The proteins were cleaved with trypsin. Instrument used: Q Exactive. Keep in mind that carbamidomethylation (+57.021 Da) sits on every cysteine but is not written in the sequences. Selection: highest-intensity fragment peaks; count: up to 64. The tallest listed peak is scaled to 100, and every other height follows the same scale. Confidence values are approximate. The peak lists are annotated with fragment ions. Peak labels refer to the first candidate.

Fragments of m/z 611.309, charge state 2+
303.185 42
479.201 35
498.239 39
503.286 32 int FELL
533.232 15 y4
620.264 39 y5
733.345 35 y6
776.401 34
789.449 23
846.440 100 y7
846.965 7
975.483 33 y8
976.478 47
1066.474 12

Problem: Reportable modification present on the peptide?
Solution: Negative.

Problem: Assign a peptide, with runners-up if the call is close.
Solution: VFELLSDDQR - almost certain

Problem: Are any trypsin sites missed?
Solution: No.

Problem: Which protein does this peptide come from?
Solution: Succinate dehydrogenase assembly factor 3 (CHLRE_06g278242v5, A8J8W4), residues 88 to 97.

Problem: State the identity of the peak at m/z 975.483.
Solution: Ion y8 is the peak at m/z 975.483: the last 8 residues (ELLSDDQR), charge 1+.